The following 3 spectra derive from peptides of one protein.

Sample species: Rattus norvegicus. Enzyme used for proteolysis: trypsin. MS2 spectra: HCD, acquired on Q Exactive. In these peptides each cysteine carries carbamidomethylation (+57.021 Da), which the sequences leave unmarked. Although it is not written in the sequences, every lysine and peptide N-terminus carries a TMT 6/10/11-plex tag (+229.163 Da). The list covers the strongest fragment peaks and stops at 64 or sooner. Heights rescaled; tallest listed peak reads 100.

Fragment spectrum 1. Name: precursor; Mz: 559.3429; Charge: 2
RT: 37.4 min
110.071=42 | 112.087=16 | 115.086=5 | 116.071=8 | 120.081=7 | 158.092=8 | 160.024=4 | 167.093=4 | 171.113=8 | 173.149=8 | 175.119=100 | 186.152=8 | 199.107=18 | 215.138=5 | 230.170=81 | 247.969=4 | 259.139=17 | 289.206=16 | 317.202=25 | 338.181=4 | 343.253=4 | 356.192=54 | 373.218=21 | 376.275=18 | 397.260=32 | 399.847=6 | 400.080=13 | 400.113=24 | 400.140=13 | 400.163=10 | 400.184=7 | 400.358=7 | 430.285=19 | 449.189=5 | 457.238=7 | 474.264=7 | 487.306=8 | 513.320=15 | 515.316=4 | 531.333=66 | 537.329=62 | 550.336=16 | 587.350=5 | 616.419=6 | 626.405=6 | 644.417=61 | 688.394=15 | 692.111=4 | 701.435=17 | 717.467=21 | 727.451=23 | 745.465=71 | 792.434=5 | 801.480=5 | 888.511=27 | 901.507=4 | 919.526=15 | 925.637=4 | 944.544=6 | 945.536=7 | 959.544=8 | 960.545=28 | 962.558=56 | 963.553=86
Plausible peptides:
1) SLTLTPTR, probability 99%
Labelled peaks: 175.12 y1 +R, 373.22 y3 +PT, 474.26 y4 +T, 587.35 y5 +L, 688.39 y6 +T, 801.48 y7 +L, 317.20 b1 +S, 430.29 b2 +L, 531.33 b3 +T, 644.42 b4 +L, 745.47 b5 +T, 158.09 y1-NH3, 259.14 y2-NH3, 356.19 y3-NH3, 457.24 y4-NH3, 513.32 b3-H2O, 626.41 b4-H2O, 727.45 b5-H2O, 289.21 a1, 616.42 a4, 717.47 a5, 550.34 precursor-H2O^2, 171.11 int TP-CO, 199.11 int TP, 215.14 int LT, 112.09 Imm-R-NH3, 230.17 intact tag

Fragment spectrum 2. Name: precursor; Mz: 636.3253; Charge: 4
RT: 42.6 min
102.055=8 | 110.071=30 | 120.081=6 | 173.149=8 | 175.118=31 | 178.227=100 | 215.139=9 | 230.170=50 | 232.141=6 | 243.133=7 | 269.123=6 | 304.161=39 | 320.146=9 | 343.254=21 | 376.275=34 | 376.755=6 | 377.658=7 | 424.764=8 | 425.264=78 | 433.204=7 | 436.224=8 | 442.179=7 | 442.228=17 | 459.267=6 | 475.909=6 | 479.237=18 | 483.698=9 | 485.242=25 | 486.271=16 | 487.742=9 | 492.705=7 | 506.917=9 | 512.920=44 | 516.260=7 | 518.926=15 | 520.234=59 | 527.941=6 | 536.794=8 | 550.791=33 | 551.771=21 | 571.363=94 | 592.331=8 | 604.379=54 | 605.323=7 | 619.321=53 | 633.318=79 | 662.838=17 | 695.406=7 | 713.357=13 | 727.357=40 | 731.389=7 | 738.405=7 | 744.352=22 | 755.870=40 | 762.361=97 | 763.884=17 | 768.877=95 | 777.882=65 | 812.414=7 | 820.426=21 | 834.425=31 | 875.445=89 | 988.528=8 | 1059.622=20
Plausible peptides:
1) LIDERDEHSETIIELSEER, probability 99%
Labelled peaks: 175.12 y1 +R, 304.16 y2 +E, 433.20 y3 +E, 520.23 y4 +S, 633.32 y5 +L, 762.36 y6 +E, 875.45 y7 +I, 988.53 y8 +I, 343.25 b1 +L, 571.36 b3 +ID, 486.27 b6^2 +ERD, 550.79 b7^2 +E, 619.32 b8^2 +H, 662.84 b9^2 +S, 442.23 b9^3, 727.36 b10^2 +E, 485.24 b10^3, 777.88 b11^2 +T, 518.93 b11^3, 834.43 b12^2 +I, 744.35 y6-H2O, 768.88 b11-H2O^2, 215.14 int TI, 243.13 int IE, 102.06 Imm-E, 110.07 Imm-H, 230.17 intact tag

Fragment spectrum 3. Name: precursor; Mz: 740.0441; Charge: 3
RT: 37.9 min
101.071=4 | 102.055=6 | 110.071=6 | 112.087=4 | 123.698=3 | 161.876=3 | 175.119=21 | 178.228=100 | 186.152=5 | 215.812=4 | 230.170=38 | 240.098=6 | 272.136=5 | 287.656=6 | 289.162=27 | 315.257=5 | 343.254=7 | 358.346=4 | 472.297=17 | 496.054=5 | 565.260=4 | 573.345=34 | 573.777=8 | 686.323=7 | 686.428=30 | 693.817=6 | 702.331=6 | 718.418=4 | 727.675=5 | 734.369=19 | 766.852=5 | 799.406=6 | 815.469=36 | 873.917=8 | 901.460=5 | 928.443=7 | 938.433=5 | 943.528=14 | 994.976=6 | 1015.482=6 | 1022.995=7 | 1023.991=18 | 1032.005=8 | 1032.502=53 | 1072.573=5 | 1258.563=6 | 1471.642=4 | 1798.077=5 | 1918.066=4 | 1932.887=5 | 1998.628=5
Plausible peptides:
1) LETLEQENSELERENR, probability 99%
Labelled peaks: 175.12 y1 +R, 289.16 y2 +N, 287.66 y4^2 +RE, 1032.50 y8, 573.78 y9^2 +N, 702.33 y11^2 +QE, 766.85 y12^2 +E, 873.92 y14^2 +TL, 938.43 y15^2 +E, 343.25 b1 +L, 472.30 b2 +E, 573.35 b3 +T, 686.43 b4 +L, 815.47 b5 +E, 943.53 b6 +Q, 1072.57 b7 +E, 272.14 y2-NH3, 686.32 y5-NH3, 799.41 y6-NH3, 928.44 y7-NH3, 1015.48 y8-NH3, 565.26 y9-NH3^2, 1258.56 y10-NH3, 693.82 y11-NH3^2, 315.26 a1, 734.37 precursor-NH3^3, 101.07 Imm-Q, 102.06 Imm-E, 112.09 Imm-R-NH3, 230.17 intact tag

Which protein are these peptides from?
Coiled coil domain containing 88A (Ccdc88a, A0ABK0LW68).